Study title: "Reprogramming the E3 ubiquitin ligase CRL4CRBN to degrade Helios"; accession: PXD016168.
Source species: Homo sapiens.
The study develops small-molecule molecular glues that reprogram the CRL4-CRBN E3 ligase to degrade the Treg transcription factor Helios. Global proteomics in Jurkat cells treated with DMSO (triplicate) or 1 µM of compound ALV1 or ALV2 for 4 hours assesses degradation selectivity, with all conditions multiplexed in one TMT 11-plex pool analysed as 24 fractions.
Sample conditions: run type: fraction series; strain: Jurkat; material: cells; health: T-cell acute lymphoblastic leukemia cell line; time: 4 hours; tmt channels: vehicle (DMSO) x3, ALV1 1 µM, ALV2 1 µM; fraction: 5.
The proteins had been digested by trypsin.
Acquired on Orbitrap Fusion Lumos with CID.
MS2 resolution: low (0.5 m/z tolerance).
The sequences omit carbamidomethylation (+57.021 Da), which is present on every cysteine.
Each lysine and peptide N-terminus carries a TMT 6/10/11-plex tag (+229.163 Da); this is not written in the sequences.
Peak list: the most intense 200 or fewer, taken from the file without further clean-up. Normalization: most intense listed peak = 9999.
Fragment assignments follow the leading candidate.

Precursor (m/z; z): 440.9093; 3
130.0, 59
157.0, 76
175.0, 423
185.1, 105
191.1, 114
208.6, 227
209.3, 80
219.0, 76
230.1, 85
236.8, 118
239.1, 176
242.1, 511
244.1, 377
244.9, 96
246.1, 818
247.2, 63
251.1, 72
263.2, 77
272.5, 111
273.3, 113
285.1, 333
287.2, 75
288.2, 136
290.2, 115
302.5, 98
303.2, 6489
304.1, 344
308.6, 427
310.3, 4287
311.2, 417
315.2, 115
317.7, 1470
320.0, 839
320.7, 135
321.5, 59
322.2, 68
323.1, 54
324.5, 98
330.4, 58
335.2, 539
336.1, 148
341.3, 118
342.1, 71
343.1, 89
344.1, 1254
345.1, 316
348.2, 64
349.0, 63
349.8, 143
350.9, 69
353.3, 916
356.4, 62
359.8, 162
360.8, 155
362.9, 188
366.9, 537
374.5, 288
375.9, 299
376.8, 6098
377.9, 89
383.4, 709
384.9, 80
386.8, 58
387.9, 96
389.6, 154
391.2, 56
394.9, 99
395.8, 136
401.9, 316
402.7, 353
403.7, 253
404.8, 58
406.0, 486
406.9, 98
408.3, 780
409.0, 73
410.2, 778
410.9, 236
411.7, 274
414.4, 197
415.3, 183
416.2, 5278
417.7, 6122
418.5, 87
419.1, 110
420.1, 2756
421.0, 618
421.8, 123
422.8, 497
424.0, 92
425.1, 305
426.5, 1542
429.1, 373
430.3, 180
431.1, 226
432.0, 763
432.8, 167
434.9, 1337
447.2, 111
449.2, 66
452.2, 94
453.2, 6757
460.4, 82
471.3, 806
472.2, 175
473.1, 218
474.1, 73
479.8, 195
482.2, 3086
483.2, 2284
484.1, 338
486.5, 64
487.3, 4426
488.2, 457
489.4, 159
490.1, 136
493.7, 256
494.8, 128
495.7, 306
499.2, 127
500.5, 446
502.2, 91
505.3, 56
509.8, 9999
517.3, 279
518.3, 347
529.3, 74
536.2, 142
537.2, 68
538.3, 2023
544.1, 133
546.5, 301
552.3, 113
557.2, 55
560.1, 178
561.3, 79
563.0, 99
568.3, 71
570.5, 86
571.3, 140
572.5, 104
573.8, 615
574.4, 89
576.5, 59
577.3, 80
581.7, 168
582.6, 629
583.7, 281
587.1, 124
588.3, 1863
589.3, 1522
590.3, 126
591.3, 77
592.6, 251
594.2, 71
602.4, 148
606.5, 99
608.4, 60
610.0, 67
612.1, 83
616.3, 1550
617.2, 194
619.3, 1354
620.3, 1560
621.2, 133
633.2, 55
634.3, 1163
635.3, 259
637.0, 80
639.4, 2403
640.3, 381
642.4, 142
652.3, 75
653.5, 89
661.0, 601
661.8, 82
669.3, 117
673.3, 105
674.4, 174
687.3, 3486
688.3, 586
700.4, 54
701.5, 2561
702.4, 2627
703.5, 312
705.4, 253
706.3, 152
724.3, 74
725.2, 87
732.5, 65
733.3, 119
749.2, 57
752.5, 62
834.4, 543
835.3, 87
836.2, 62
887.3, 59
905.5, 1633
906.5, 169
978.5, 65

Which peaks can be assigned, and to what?
y1+ (175.0); y2+ (246.1); y3+ (303.2); y6+ (634.3); y6++ (317.7); y7+ (705.4); y7++ (353.3); b4+ (616.3); b5+ (687.3); b5++ (344.1); b8++ (509.8); b9++ (538.3); b10++ (573.8); y3-H2O+ (285.1); a4+ (588.3); y4+ or b2+ (416.2); y8++ or b6++ (417.7); y9++ or b7++ (453.2); y5+ or b3+ (487.3); y9+ or b7+ (905.5); parent-H2O+++ (434.9); b4+ iso1 (617.2); y6+ iso1 (635.3); b5+ iso1 (688.3); y7+ iso1 (706.3)

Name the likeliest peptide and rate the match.
GEAEAFAIGAR (near certain)

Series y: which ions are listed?
y1, y2, y3, y6 and y7.

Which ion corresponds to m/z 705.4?
Assignment for m/z 705.4: y7+, i.e. the last 7 residues (AFAIGAR), charge 1+.

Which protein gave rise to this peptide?
Flotillin-1 (FLOT1, O75955), residues 320 to 330.